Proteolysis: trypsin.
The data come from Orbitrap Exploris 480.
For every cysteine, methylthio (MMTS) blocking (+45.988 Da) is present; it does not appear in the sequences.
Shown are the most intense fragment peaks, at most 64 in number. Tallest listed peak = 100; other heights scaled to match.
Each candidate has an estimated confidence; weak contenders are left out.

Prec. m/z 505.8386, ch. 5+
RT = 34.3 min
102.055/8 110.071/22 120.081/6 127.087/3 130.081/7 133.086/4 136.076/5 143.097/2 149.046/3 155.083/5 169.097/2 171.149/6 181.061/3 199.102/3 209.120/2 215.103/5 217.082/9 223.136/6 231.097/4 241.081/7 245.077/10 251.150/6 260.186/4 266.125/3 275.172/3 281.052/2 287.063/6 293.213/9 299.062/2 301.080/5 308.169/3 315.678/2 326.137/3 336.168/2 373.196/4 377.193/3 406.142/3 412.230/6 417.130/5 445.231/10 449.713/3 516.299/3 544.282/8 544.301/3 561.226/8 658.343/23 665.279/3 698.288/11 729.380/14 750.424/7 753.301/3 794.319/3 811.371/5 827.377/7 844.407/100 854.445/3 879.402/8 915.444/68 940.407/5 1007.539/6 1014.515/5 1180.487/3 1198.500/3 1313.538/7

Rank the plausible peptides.
1) HLGHVNADAVVVDEEELHCHQK | almost certain, 99%

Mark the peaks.
- 102.055: Imm-E
- 110.071: Imm-H
- 215.103: internal-VD
- 217.082: internal-DE-CO
- 245.077: internal-DE
- 251.150: b2
- 266.125: internal-HQ
- 275.172: y2
- 287.063: internal-HC
- 308.169: b3
- 412.230: y3
- 445.231: b4
- 449.713: b9-NH3++
- 544.301: b5
- 561.226: y4
- 658.343: b6
- 698.288: y5
- 729.380: b7
- 811.371: y6
- 827.377: b8-NH3
- 844.407: b8
- 915.444: b9
- 940.407: y7
- 1014.515: b10
- 1180.487: y9-H2O
- 1198.500: y9
- 1313.538: y10

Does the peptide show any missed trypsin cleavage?
None were missed.

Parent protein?
SH3 domain-containing protein 1 (SH3P1, Q9C865), residues 25 to 46 (other genes whose proteins hold it: 3).

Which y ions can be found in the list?
y2, y3, y4, y5, y6, y7, y9 and y10.

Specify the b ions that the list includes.
b2, b3, b4, b5, b6, b7, b8, b9 and b10.